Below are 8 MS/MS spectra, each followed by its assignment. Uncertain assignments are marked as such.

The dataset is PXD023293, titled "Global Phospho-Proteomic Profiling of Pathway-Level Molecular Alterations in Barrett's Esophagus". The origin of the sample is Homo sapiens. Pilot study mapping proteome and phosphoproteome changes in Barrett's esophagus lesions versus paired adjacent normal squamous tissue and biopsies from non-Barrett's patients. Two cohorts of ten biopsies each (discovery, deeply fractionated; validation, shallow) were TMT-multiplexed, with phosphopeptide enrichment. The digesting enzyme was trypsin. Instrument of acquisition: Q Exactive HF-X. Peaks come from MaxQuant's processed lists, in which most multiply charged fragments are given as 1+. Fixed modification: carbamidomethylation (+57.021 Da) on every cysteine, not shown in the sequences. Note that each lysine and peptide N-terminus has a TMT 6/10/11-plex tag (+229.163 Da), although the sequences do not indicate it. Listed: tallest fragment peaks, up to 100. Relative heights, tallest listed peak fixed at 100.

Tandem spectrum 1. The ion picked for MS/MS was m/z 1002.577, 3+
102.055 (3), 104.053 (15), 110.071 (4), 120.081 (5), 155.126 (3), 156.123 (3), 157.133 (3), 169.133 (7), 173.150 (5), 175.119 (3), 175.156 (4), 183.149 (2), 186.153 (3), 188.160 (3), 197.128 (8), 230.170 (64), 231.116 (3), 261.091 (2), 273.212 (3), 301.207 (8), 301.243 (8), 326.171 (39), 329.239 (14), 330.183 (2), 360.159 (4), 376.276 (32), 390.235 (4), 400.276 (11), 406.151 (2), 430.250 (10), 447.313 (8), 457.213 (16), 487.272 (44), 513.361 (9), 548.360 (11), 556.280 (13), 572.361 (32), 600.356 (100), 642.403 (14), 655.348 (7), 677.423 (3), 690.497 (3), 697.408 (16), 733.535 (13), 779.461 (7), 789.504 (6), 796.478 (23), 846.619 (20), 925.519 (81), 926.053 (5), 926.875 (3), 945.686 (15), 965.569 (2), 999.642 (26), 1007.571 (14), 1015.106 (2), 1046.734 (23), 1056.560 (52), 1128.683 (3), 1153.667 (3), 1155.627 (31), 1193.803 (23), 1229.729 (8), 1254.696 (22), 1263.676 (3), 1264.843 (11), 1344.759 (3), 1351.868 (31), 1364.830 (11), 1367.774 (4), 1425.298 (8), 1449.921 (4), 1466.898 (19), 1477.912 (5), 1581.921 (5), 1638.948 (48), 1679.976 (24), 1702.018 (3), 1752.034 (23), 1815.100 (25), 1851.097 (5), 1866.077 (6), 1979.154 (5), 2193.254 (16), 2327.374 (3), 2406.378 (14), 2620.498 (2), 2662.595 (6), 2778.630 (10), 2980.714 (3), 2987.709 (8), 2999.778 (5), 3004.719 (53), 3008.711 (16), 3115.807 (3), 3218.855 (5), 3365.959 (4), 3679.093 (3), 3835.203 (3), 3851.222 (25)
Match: AEGIPVEMVVIGDDSAFTVLKK (99%)
Chemical formula: C128[13C]12H232N27[15N]3O39S; Monoisotopic mass: 3004.7127 Da; Share of listed intensity explained: 66%; Neutral mass: 3004.709 Da; Order not shown by the fragments: none
Peak assignments: imm E = 102.055; imm M = 104.053; imm F = 120.081; internal PV-CO = 169.133; internal PV = 197.128; intact tag = 230.170; internal MV = 231.116; internal EM = 261.091; a1 = 273.212; b1 = 301.207; internal PVE = 326.171; internal MVV = 330.183; internal VEM = 360.159; y1 = 376.276; b2 = 430.250; internal PVEM = 457.213; b3 = 487.272; internal PVEMV = 556.280; a4 = 572.361; b4 = 600.356; internal PVEMVV = 655.348; b5 = 697.408; y2 = 733.535; b6 = 796.478; y3 = 846.619; b7 = 925.519; y13++ = 926.053; y4 = 945.686; y5 = 1046.734; b8 = 1056.560; b9 = 1155.627; y6 = 1193.803; b10 = 1254.696; y7 = 1264.843; y21-NH3++ = 1344.759; y8 = 1351.868; b11 = 1367.774; y9 = 1466.898; y10 = 1581.921; y11 = 1638.948; y12 = 1752.034; y13 = 1851.097; y18 = 2406.378

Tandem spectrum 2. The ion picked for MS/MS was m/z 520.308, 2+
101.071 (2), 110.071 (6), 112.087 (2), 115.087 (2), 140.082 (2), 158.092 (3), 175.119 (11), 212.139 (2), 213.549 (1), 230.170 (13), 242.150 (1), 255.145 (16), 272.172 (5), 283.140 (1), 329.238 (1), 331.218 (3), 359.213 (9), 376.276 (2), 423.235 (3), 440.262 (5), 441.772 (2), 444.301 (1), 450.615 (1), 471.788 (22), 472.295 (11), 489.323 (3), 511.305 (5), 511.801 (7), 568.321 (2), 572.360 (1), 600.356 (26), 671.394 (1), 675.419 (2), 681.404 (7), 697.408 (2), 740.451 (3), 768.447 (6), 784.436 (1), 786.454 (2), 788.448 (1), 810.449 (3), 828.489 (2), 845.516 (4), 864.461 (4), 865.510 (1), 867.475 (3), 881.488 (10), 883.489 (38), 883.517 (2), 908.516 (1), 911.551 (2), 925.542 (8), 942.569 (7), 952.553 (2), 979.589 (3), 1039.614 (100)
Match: EIQPAPR (98%)
Chemical formula: C43[13C]4H79N12[15N]O13; Monoisotopic mass: 1038.6025 Da; Share of listed intensity explained: 61%; Neutral mass: 1038.601 Da; Order not shown by the fragments: none
Peak assignments: imm Q = 101.071; imm R-NH3 = 112.087; y1-NH3 = 158.092; y1 = 175.119; intact tag = 230.170; y2-NH3 = 255.145; y2 = 272.172; a1 = 331.218; b1 = 359.213; y4-NH3 = 423.235; y4 = 440.262; a2 = 444.301; b2 = 472.295; precursor-H2O++ = 511.305; y5 = 568.321; a3 = 572.360; b3 = 600.356; y6 = 681.404; b4 = 697.408; a5 = 740.451; b5 = 768.447; precursor = 1039.614

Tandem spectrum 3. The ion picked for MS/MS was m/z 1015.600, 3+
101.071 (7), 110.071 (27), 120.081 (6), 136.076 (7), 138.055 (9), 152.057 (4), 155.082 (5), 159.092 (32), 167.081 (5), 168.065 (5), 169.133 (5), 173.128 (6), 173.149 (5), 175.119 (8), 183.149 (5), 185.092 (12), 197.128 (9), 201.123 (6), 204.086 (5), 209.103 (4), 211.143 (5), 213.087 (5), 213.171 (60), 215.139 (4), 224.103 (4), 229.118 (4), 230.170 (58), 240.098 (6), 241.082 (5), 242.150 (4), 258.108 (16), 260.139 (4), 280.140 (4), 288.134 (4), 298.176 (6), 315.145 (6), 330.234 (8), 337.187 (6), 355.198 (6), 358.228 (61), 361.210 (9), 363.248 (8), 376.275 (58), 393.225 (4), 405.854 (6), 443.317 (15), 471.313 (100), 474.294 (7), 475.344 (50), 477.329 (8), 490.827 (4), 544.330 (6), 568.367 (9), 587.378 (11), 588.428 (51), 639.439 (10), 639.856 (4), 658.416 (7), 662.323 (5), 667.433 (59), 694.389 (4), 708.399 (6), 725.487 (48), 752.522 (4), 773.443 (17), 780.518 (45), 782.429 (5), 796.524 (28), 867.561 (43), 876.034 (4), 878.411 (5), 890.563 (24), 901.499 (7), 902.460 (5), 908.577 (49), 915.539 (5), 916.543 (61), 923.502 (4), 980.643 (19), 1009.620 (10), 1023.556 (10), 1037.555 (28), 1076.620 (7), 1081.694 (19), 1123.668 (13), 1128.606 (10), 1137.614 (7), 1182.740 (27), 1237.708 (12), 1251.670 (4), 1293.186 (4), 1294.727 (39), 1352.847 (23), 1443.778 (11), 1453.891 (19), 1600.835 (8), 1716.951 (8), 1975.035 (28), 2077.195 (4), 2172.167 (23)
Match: QIPVLQTNNGPSLTGLTTIAAHLVK (99%)
Chemical formula: C131[13C]8H236N34[15N]2O39; Monoisotopic mass: 3043.7800 Da; Share of listed intensity explained: 66%; Neutral mass: 3043.778 Da; Order not shown by the fragments: P11-L13, G15-L16
Peak assignments: imm Q = 101.071; imm H = 110.071; internal GP = 155.082; internal PS-H2O = 167.081; internal PV-CO = 169.133; internal SL-CO = 173.128; internal IP-CO = 183.149; internal PS = 185.092; internal PV = 197.128; internal SL = 201.123; internal AH = 209.103; internal IP = 211.143; internal LT = 215.139; intact tag = 230.170; internal LQ = 242.150; internal AAH = 280.140; internal PSL = 298.176; a1 = 330.234; internal GPSL = 355.198; b1 = 358.228; y4++ = 363.248; y1 = 376.275; internal IAAH = 393.225; a2 = 443.317; b2 = 471.313; y2 = 475.344; y7++ = 490.827; b3 = 568.367; y3 = 588.428; a4 = 639.439; b4 = 667.433; y4 = 725.487; a5 = 752.522; b5 = 780.518; y5 = 796.524; y6 = 867.561; y15++ = 876.034; b6-H2O = 890.563; b6 = 908.577; y7 = 980.643; b7 = 1009.620; y8 = 1081.694; b8 = 1123.668; y9 = 1182.740; b9 = 1237.708; b10 = 1294.727; y11 = 1352.847; y12 = 1453.891

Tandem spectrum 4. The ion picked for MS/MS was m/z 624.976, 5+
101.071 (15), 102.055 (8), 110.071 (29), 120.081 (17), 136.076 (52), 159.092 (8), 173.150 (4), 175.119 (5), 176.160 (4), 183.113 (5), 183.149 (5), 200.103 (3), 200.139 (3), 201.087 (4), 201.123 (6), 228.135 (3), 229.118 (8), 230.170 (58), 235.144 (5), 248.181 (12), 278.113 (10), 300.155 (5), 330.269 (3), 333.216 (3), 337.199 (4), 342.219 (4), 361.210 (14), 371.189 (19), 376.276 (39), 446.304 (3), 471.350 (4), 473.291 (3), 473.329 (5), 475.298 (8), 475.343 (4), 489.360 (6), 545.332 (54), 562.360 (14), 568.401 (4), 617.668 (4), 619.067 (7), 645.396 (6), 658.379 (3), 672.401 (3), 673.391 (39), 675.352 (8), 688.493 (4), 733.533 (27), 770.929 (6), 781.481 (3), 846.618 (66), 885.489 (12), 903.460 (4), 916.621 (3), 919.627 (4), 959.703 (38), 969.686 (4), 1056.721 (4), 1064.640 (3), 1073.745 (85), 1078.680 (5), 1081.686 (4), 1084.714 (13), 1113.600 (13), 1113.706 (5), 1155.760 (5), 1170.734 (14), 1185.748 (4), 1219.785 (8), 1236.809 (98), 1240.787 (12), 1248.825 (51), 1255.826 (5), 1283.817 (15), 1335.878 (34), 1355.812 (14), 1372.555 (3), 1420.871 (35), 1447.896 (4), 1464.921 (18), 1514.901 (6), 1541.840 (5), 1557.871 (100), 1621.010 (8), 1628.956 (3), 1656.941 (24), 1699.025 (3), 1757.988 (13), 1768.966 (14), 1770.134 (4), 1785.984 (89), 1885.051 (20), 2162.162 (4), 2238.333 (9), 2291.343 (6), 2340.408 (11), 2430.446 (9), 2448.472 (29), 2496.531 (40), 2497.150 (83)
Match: MLAQPLKDSDVEVYNIIKK (99%)
Chemical formula: C131[13C]16H246N28[15N]4O38S; Monoisotopic mass: 3119.8440 Da; Share of listed intensity explained: 66%; Neutral mass: 3119.844 Da; Order not shown by the fragments: L2-A3, P5-L6, S9-D10
Peak assignments: imm Q = 101.071; imm E = 102.055; imm Y = 136.076; internal AQ = 200.103; internal NI-CO = 200.139; internal VE-CO = 201.123; internal NI = 228.135; internal VE = 229.118; intact tag = 230.170; internal YN = 278.113; a1 = 333.216; b1 = 361.210; y1 = 376.276; a2 = 446.304; internal LK = 471.350; internal KD = 473.291; b3 = 545.332; internal PLK = 568.401; a4 = 645.396; b4 = 673.391; internal KDSD = 675.352; y2 = 733.533; b10-NH3++ = 770.929; y3 = 846.618; internal PLKDSD = 885.489; y4 = 959.703; y5-NH3 = 1056.721; y5 = 1073.745; y6-NH3 = 1219.785; y6 = 1236.809; b7 = 1240.787; y7 = 1335.878; b8 = 1355.812; y8-NH3 = 1447.896; y8 = 1464.921; b10 = 1557.871; a11 = 1628.956; b11 = 1656.941; a12 = 1757.988; b12-NH3 = 1768.966; b12 = 1785.984; b13 = 1885.051; b15 = 2162.162; y13 = 2238.333; y15-H2O = 2430.446; y15 = 2448.472

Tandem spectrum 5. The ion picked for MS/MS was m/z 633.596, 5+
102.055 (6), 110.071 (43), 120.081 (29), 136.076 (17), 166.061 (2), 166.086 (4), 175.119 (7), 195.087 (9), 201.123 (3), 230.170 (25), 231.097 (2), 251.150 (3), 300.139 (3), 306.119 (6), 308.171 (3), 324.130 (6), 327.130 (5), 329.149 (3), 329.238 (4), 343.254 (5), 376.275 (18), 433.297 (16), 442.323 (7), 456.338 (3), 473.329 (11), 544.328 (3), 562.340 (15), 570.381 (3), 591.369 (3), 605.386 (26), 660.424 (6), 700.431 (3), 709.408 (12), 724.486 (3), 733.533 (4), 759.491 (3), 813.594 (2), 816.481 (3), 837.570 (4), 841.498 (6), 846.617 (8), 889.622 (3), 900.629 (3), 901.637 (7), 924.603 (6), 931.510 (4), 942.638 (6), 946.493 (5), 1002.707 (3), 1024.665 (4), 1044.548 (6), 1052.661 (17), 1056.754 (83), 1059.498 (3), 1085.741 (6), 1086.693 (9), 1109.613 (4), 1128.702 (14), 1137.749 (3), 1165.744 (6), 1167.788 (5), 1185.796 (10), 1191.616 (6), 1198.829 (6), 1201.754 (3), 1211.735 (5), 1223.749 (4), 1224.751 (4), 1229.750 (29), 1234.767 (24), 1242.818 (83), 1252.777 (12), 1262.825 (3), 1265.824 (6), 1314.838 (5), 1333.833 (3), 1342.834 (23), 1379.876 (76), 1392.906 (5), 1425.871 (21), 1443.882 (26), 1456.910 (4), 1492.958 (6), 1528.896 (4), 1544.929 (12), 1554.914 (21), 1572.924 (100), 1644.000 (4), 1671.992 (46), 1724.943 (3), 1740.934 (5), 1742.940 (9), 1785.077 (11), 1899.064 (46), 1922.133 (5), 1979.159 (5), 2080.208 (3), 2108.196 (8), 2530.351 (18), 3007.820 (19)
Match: LIKEGETITEVIHGEPIIKK (99%)
Chemical formula: C134[13C]16H255N29[15N]4O39; Monoisotopic mass: 3162.9403 Da; Share of listed intensity explained: 62%; Neutral mass: 3162.944 Da; Order not shown by the fragments: G5-E6, P16-I17
Peak assignments: imm E = 102.055; imm H = 110.071; internal HG = 195.087; intact tag = 230.170; internal ET = 231.097; internal IH = 251.150; internal HGE-H2O = 306.119; internal IHG = 308.171; internal HGE = 324.130; b1 = 343.254; y1 = 376.275; b2 = 456.338; internal KEG = 544.328; y2 = 733.533; b3 = 813.594; y3 = 846.617; b4 = 942.638; y5 = 1056.754; b6 = 1128.702; y6-H2O = 1167.788; y6 = 1185.796; a7 = 1201.754; b7-H2O = 1211.735; b7 = 1229.750; y7 = 1242.818; a8 = 1314.838; b8 = 1342.834; y8 = 1379.876; b9-H2O = 1425.871; b9 = 1443.882; y9 = 1492.958; a10 = 1544.929; b10-H2O = 1554.914; b10 = 1572.924; a11 = 1644.000; b11 = 1671.992; b12 = 1785.077; b13 = 1922.133; b14 = 1979.159; a15 = 2080.208; b15 = 2108.196

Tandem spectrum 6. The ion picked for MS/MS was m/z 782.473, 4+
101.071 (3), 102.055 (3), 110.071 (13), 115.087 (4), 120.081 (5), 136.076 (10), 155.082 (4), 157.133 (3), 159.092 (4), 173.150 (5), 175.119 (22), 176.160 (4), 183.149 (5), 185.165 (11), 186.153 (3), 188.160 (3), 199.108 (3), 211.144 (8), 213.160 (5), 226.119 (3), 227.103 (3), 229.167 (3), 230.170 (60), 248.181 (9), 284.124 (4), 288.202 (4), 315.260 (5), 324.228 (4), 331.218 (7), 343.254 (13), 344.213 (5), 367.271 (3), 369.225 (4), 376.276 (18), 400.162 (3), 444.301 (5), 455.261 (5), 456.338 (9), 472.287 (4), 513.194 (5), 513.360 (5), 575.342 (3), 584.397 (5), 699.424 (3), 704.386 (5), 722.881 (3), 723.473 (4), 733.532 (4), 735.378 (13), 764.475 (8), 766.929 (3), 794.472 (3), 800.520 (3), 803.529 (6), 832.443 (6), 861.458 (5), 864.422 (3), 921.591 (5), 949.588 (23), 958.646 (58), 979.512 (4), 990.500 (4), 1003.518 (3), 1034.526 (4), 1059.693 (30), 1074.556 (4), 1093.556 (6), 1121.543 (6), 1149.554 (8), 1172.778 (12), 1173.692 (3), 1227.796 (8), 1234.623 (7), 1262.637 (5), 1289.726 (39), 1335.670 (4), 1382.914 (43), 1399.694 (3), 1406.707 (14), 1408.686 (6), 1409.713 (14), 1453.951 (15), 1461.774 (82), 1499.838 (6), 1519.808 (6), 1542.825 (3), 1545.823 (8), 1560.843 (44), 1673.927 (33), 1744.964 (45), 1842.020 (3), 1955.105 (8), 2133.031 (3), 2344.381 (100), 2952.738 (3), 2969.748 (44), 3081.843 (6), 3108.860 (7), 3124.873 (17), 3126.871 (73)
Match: NFTKPQDGDVIAPLITPQKK (99%)
Chemical formula: C132[13C]16H244N30[15N]4O38; Monoisotopic mass: 3125.8624 Da; Share of listed intensity explained: 52%; Neutral mass: 3125.863 Da; Order not shown by the fragments: F2-K4, P5-D7, G8-D9, P17-Q18
Peak assignments: imm Q = 101.071; imm F = 120.081; intact tag = 230.170; internal PLI = 324.228; b1 = 344.213; y2++ = 367.271; y1 = 376.276; internal PQDGD = 513.194; b9-NH3++ = 722.881; y2 = 733.532; a4 = 921.591; b4 = 949.588; y4 = 958.646; y5 = 1059.693; y6 = 1172.778; b7 = 1289.726; y8 = 1382.914; y9 = 1453.951; b9 = 1461.774; b10-H2O = 1542.825; b10 = 1560.843; b11 = 1673.927; b12 = 1744.964; b13 = 1842.020; b14 = 1955.105; precursor = 3126.871

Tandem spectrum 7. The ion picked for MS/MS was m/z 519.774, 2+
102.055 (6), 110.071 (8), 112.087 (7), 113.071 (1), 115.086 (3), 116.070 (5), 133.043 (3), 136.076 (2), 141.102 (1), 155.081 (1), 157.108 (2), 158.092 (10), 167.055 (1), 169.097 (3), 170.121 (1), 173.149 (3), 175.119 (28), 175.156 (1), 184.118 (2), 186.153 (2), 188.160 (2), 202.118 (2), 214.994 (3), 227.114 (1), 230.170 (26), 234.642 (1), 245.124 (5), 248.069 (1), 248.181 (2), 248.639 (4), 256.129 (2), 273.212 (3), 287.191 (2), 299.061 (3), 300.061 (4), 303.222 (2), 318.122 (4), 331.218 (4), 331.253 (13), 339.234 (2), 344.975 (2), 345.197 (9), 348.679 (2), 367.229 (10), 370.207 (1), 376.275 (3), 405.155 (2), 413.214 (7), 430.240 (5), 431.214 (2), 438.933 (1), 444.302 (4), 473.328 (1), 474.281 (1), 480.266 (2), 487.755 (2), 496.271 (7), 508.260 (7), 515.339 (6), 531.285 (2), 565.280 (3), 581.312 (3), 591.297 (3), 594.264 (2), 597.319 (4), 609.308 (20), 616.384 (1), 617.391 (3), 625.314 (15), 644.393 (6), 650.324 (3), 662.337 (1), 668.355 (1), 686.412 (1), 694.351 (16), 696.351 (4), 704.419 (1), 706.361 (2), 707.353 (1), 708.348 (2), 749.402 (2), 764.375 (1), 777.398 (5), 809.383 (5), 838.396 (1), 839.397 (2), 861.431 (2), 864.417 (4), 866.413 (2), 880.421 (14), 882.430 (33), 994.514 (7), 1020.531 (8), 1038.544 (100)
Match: DYTPASR (90%)
Chemical formula: C42[13C]4H72N11[15N]O15; Monoisotopic mass: 1037.5345 Da; Share of listed intensity explained: 50%; Neutral mass: 1037.533 Da; Order not shown by the fragments: none
Peak assignments: imm R-NH3 = 112.087; imm Y = 136.076; y1-H2O = 157.108; y1-NH3 = 158.092; y1 = 175.119; intact tag = 230.170; y2-NH3 = 245.124; internal PAS = 256.129; b1 = 345.197; y4-NH3 = 413.214; y4 = 430.240; a2 = 480.266; b2 = 508.260; y5 = 531.285; a3 = 581.312; b3-H2O = 591.297; b3 = 609.308; y6 = 694.351; b4 = 706.361; a5 = 749.402; b5 = 777.398; precursor = 1038.544

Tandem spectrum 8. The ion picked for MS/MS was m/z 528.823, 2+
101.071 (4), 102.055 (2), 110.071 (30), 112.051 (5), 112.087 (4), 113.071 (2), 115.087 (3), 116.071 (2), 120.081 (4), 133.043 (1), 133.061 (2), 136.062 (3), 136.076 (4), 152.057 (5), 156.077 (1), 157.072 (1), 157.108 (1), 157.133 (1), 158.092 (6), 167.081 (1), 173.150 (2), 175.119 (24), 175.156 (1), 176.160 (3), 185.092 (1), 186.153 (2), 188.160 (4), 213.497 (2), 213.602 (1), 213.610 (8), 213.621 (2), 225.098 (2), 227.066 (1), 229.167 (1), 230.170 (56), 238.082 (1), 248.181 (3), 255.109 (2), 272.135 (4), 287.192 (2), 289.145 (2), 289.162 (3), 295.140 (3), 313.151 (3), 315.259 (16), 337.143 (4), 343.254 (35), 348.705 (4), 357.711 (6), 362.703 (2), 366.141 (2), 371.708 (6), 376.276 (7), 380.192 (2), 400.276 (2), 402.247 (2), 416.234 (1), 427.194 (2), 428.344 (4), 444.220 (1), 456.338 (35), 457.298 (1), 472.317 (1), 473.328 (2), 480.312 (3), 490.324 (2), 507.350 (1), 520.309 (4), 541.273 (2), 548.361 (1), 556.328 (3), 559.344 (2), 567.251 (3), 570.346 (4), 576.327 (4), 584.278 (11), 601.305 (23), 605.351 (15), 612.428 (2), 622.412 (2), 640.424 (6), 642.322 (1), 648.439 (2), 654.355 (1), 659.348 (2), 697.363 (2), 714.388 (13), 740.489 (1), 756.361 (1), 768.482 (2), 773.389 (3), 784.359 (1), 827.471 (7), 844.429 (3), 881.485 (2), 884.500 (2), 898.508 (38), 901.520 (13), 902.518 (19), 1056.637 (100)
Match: LLPSQNR (65%)
Neutral mass: 1055.631 Da
Peak assignments: imm Q = 101.071; imm R-NH3 = 112.087; y1-H2O = 157.108; y1-NH3 = 158.092; y1 = 175.119; intact tag = 230.170; y2-NH3 = 272.135; y2 = 289.162; internal PSQ-H2O = 295.140; internal PSQ = 313.151; a1 = 315.259; b1 = 343.254; internal PSQN = 427.194; a2 = 428.344; b2 = 456.338; precursor-NH3++ = 520.309; y5-NH3 = 584.278; y5 = 601.305; a4 = 612.428; b4-H2O = 622.412; b4 = 640.424; y6-NH3 = 697.363; y6 = 714.388; a5 = 740.489; b5 = 768.482; precursor = 1056.637